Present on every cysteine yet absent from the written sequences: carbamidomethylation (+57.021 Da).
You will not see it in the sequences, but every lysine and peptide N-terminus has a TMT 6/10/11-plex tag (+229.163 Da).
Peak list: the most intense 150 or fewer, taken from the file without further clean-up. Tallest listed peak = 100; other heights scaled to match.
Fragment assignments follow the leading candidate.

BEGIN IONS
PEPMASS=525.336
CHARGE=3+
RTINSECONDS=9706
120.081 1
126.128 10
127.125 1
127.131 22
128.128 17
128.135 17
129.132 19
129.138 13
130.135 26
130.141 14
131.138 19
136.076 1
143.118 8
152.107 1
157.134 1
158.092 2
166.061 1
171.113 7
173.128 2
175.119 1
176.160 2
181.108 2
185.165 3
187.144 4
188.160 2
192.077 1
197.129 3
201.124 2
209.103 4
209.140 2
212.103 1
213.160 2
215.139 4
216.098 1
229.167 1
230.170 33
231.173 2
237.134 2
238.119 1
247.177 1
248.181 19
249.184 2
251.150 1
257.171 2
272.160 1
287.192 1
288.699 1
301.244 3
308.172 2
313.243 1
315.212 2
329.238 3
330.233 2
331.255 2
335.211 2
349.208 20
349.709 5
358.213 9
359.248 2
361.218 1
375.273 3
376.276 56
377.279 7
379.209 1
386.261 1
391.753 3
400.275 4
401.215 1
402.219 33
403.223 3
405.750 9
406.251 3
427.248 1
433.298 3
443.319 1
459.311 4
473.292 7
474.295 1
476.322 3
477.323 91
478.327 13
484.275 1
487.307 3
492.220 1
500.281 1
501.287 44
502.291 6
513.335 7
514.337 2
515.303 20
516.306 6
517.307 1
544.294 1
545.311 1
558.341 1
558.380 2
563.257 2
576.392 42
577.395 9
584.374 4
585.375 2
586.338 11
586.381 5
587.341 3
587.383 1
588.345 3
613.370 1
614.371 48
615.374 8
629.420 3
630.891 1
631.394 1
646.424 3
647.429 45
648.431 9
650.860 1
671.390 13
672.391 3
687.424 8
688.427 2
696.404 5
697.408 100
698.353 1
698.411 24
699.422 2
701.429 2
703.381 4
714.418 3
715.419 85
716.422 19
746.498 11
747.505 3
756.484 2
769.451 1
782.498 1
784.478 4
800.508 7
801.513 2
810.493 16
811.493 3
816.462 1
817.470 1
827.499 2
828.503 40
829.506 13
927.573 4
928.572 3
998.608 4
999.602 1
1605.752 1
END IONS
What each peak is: 126.128 reporter ion, 127.125 reporter ion, 127.131 reporter ion, 128.128 reporter ion, 128.135 reporter ion, 129.132 reporter ion, 129.138 reporter ion, 130.135 reporter ion, 130.141 reporter ion, 131.138 reporter ion, 143.118 internal VA-CO, 171.113 internal VA, 173.128 internal VT-CO, 185.165 internal VL-CO, 187.144 internal LT-CO, 197.129 internal LT-H2O, 201.124 internal VT, 213.160 internal VL, 215.139 internal LT, 230.170 cleaved tag, 231.173 cleaved tag M+1, 272.160 internal AVT, 287.192 b(1), 288.699 y(3)++, 315.212 y(4)-H2O++, 359.248 y(1)-NH3, 376.276 y(1), 377.279 y(1) M+1, 402.219 b(2), 403.223 b(2) M+1, 459.311 y(2)-H2O, 473.292 a(3), 474.295 a(3) M+1, 477.323 y(2), 478.327 y(2) M+1, 501.287 b(3), 502.291 b(3) M+1, 558.380 y(3)-H2O, 576.392 y(3), 577.395 y(3) M+1, 614.371 b(4), 615.374 b(4) M+1, 629.420 y(4)-H2O, 647.429 y(4), 648.431 y(4) M+1, 687.424 a(5), 688.427 a(5) M+1, 697.408 b(5)-H2O, 698.411 b(5)-H2O M+1, 715.419 b(5), 716.422 b(5) M+1, 746.498 y(5), 747.505 y(5) M+1, 800.508 a(6), 801.513 a(6) M+1, 810.493 b(6)-H2O, 811.493 b(6)-H2O M+1, 828.503 b(6), 829.506 b(6) M+1, 927.573 b(7), 928.572 b(7) M+1, 998.608 b(8)
Candidates:
* GDVLTIVAVTK - very high, 99%
Molecular formula: C66[13C]8H130N14[15N]2O20; Bond coverage: 10 of 10; Taxon: Homo sapiens; Precursor neutral mass: 1572.986 Da

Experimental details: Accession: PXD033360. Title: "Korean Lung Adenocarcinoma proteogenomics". The sample is from Homo sapiens. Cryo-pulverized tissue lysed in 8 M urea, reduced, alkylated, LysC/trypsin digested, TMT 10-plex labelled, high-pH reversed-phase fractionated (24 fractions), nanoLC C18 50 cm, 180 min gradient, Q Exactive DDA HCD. Sample details: material: lung tissue; clinical group: never-smoker lung adenocarcinoma without EGFR or ALK alteration; extract: tryptic peptides, high-pH reversed-phase fraction, global proteome; fraction: 19. Digest: trypsin. Instrument = Q Exactive; fragmentation = HCD.